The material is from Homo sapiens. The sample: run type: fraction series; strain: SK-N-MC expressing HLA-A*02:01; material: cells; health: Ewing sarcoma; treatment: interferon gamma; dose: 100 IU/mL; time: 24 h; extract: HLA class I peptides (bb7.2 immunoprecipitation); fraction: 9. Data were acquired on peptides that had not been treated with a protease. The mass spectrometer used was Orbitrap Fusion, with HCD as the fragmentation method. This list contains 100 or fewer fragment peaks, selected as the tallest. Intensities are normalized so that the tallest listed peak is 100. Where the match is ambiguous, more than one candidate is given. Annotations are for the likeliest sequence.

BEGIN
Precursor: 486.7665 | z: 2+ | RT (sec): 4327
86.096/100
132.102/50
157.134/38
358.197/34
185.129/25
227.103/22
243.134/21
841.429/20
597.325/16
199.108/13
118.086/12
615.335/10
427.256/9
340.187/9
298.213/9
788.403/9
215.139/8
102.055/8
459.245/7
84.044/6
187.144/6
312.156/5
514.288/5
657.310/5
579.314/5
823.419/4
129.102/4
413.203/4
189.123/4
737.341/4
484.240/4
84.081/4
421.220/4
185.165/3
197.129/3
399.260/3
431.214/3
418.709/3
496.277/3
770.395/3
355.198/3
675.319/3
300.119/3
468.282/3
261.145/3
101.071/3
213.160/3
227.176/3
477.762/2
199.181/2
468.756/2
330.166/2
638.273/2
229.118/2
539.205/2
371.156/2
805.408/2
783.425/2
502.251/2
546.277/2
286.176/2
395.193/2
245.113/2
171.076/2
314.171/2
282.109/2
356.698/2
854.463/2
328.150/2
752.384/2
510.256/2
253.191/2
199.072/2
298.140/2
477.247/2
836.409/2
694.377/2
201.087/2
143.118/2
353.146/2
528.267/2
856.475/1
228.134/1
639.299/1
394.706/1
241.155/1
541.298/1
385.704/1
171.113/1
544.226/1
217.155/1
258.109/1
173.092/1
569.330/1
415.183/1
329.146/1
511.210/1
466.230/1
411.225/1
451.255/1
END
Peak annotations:
132.102 y1 +L
261.145 y2 +E
358.197 y3 +P
459.245 y4 +T
546.277 y5 +S
675.319 y6 +E
788.403 y7 +I
185.129 b2 +AI
298.213 b3 +I
427.256 b4 +E
514.288 b5 +S
615.335 b6 +T
841.429 b8 +PE
243.134 y2-H2O
340.187 y3-H2O
528.267 y5-H2O
657.310 y6-H2O
770.395 y7-H2O
496.277 b5-H2O
597.325 b6-H2O
694.377 b7-H2O
823.419 b8-H2O
157.134 a2
399.260 a4
477.762 precursor-H2O^2+
171.113 int TP-CO
199.108 int TP
199.181 int II-CO
227.103 int PE
227.176 int II
312.156 int IES-H2O
328.150 int TPE
330.166 int IES
415.183 int ESTP
431.214 int IEST
84.044 E-H2O immonium
86.096 L/I immonium
102.055 E immonium
Proposed peptide: AIIESTPEL
Probability: 0.99
Competing matches: none
Elemental formula: C43H73N9O16 | Calculated mass: 971.5175 Da | Error: +0.9 ppm | Intensity explained: 75% | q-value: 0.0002 | Measured neutral mass: 971.518 Da